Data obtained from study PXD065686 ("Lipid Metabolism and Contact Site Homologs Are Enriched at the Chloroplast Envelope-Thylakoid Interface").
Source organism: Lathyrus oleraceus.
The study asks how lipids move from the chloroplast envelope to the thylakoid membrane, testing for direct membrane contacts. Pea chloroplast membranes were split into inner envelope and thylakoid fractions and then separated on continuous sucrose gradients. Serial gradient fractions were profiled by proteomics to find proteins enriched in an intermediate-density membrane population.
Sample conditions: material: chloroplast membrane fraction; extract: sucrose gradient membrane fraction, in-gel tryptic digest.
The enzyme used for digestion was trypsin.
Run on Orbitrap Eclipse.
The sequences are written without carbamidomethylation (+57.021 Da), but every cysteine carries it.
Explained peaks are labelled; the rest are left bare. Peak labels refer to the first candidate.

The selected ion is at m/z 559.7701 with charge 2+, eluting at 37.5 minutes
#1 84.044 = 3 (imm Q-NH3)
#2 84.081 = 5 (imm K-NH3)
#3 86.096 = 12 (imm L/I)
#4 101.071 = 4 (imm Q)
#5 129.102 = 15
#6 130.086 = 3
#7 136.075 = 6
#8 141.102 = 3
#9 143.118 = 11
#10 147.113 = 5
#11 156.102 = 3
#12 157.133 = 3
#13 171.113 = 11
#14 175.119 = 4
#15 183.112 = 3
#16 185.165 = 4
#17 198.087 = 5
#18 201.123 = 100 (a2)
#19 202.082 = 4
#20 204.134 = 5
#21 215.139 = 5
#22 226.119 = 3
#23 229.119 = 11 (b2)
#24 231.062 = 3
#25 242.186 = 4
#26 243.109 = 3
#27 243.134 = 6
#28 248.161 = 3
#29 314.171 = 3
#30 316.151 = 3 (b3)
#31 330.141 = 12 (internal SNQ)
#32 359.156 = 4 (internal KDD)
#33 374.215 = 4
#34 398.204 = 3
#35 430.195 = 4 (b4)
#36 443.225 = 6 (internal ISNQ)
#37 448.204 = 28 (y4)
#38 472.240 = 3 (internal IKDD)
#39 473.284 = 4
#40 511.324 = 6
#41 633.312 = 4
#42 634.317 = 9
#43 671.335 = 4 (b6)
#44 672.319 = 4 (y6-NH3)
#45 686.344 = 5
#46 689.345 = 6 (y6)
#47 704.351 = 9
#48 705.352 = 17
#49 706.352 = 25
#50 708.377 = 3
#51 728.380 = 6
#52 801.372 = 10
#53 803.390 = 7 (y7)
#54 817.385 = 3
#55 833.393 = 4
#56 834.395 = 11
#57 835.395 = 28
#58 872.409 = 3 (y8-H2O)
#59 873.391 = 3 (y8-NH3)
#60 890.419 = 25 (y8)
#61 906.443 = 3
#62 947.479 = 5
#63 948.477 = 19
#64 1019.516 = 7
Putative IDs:
* DISNQIKDDA, probable, 90%
Chemical formula: C45H75N13O20; Theoretical neutral mass: 1117.5251 Da; Share of listed intensity explained: 45%; Species: Pisum sativum; Neutral mass: 1117.526 Da; Order not shown by the fragments: D1-I2, Q5-I6, K7-A10
Likely co-fragmented peptide: VALEACVQAR/2 at m/z 558.80, with 171.113 is b2, 175.119 is y1, 374.215 is y3, 473.284 is y4, 633.312 is y5, 704.351 is y6, 833.393 is y7